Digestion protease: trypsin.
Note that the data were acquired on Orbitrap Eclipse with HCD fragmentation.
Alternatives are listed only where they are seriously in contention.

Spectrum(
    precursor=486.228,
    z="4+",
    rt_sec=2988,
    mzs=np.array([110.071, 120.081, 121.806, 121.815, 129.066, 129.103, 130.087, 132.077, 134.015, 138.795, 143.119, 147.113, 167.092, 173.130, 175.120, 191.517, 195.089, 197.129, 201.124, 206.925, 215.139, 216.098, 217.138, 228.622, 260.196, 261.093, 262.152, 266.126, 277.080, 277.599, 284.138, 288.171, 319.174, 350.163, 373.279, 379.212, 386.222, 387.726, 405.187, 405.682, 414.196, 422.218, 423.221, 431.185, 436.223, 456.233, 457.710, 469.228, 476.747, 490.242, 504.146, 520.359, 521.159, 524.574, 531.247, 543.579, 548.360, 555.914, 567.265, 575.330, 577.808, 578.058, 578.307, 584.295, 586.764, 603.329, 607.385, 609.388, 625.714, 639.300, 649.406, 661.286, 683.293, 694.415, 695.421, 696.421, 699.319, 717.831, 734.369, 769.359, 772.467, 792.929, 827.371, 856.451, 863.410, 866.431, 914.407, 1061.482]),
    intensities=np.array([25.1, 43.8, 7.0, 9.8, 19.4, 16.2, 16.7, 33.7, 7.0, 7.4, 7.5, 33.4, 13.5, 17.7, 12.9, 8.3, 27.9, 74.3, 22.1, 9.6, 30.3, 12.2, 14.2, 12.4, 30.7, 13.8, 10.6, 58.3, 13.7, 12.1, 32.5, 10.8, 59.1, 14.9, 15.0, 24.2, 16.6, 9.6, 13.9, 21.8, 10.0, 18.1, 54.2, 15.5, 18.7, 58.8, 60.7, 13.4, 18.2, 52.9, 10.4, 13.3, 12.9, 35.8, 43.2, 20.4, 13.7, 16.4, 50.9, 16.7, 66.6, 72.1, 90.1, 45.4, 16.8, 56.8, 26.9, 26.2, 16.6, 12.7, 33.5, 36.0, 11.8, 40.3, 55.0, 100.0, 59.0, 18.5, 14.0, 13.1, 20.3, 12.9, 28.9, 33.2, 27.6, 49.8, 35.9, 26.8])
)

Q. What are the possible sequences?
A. EIAGHIMEFSQDQHGSR, 0.99

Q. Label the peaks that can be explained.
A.
110.071 → imm. H
120.081 → imm. F
175.120 → y1
215.139 → a2
228.622 → y4^2
262.152 → y2
266.126 → internal-AGH
284.138 → y5-NH3^2
319.174 → y3
350.163 → y6^2
379.212 → internal-IAGH
405.187 → y7-H2O^2
405.682 → y7-NH3^2
414.196 → y7^2
456.233 → y4
457.710 → y8^2
490.242 → b5-H2O
524.574 → y13^3
531.247 → y9^2
543.579 → y14^3
567.265 → y15^3
584.295 → y5
586.764 → y10-H2O^2
603.329 → b6-H2O
661.286 → y11^2
699.319 → y6
717.831 → y12^2
734.369 → b7-H2O
827.371 → y7
863.410 → b8-H2O
914.407 → y8
1061.482 → y9

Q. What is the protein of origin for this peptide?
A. Pumilio homolog 1 (PUM1, Q14671), residues 848 to 864.

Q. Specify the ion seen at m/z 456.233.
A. The identity of the m/z 456.233 peak is y4: the last 4 residues (HGSR), charge 1+.

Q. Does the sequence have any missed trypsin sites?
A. Zero missed sites.

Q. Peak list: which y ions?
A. y1, y2, y3, y4, y5, y6, y7, y8, y9, y11, y12, y13, y14 and y15.